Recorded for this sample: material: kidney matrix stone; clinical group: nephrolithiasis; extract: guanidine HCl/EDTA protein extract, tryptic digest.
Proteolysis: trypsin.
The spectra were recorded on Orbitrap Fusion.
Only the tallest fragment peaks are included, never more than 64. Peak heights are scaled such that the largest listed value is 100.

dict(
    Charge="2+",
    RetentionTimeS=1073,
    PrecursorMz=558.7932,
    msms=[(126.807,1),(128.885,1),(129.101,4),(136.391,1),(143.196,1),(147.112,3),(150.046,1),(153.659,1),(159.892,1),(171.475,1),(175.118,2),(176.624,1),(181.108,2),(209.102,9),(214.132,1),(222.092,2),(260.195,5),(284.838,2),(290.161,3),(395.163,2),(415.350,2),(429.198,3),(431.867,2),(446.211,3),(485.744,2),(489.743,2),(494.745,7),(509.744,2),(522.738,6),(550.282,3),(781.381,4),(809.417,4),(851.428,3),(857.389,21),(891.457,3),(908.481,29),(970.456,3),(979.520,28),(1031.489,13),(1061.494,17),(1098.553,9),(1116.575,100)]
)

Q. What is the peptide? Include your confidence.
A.
1) HAVYRDDLK (99%)

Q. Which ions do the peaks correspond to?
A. y1-H2O (129.10); y1 (147.11); a2 (181.11); b2 (209.10); y2 (260.20); b3-H2O (290.16); b7++ (429.20); b8++ (485.74); prec-NH3++ (550.28); y6 (809.42); b7 (857.39); y7-NH3 (891.46); y7 (908.48); b8 (970.46); y8 (979.52); prec (1116.58)

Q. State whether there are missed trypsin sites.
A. 1 altogether: after R5.

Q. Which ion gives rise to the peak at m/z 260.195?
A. That's y2 at m/z 260.195, in other words the last 2 residues (LK), charge 1+.

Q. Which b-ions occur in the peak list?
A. b2, b7 and b8.

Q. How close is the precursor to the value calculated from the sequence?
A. Referenced to the computed m/z of 558.7935, the error is -0.5 ppm.